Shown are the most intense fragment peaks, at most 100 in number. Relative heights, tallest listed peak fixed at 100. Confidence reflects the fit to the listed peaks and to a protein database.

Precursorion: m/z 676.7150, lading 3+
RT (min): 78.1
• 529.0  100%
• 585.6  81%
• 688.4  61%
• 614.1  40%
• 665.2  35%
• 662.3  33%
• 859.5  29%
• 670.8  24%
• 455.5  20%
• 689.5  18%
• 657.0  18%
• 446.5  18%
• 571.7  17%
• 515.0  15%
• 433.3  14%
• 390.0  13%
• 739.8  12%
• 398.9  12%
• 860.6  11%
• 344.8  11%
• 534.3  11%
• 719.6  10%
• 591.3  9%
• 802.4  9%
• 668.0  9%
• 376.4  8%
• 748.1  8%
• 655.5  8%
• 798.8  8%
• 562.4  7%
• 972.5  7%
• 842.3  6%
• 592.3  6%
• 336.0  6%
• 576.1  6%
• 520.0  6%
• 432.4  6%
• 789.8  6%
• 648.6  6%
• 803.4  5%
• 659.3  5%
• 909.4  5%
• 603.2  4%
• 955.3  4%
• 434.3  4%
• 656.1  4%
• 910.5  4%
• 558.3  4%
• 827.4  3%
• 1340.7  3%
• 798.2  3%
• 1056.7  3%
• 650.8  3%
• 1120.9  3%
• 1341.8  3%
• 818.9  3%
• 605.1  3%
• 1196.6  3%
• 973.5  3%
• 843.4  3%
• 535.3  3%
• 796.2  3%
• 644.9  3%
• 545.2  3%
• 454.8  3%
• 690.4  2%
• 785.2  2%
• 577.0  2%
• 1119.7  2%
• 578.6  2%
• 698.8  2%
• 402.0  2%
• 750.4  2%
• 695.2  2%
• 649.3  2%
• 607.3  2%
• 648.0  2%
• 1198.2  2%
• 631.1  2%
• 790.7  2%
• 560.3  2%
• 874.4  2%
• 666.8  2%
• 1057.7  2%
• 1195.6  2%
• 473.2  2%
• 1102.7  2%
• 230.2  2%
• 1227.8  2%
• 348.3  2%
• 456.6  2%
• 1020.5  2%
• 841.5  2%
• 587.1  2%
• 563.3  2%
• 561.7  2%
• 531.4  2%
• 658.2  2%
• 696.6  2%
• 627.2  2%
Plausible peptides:
1. [TMT6plex]-EAQHTLFIGNPGTGK[TMT6plex], probability 99%
Monoisotopic mass: 2027.1206 Da; Precursor mass error: +1.3 ppm; Explained intensity: 58%; Cleavages seen: 11 of 14; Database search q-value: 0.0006; Precursor neutral mass: 2027.123 Da
Peak identities: 344.8 is y5^2, 376.4 is y1, 398.9 is b5^2, 433.3 is y2, 434.3 is y2+i, 455.5 is b6^2, 529.0 is b7^2, 534.3 is y3, 535.3 is y3+i, 558.3 is b3, 560.3 is y9^2, 585.6 is b8^2, 591.3 is y4, 614.1 is b9^2, 662.3 is b10-H2O^2 or b10-NH3^2, 688.4 is y5, 689.5 is y5+i, 719.6 is b11^2, 802.4 is y6, 803.4 is y6+i, 859.5 is y7, 860.6 is y7+i, 972.5 is y8, 973.5 is y8+i, 1119.7 is y9, 1340.7 is b10, 1341.8 is b10+i

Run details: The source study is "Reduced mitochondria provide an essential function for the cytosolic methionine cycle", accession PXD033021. Sample from Paratrimastix pyriformis. The sample: material: cells; tmt channels: differential centrifugation subcellular fractions (LOPIT). The sample was digested using trypsin. Which instrument and fragmentation? Orbitrap Fusion and CID. Low-resolution MS/MS; allow 0.5 m/z on fragment masses.